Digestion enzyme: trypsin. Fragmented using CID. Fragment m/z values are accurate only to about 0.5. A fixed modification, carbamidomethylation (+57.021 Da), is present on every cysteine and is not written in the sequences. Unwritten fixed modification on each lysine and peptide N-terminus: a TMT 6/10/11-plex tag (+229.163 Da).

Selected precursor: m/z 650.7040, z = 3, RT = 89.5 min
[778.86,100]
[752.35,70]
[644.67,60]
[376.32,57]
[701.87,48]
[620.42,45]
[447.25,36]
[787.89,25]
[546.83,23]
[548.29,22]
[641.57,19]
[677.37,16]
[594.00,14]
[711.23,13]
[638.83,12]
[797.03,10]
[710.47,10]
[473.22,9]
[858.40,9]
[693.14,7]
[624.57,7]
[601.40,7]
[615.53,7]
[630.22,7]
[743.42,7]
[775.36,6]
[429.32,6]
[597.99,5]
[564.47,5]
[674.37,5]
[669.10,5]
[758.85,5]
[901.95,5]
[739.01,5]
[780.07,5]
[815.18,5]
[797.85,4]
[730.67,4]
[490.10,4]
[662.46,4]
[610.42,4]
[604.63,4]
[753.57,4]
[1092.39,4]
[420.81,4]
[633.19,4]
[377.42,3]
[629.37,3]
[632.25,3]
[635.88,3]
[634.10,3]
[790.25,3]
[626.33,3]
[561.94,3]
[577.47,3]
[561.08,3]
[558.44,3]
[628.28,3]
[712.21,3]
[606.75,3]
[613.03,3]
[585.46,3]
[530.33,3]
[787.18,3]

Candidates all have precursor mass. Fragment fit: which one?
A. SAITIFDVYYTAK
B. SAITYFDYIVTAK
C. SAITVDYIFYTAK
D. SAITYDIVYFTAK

Option C. Matches (b and y ions) = 5 for A, 4 for B, 9 for C and 7 for D.

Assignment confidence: almost certain, 99%
Peak identities: y1 376.32; y1 isotope 377.42; y2 447.25; a3 473.22; y3-H2O 530.33; b8++ 546.83; y3 548.29; b9++ 620.42; parent-H2O+++ 644.67; b10++ 701.87; y4 711.23; y4 isotope 712.21; b11++ 752.35; b12-H2O++ 778.86; b12++ 787.89; y5 858.40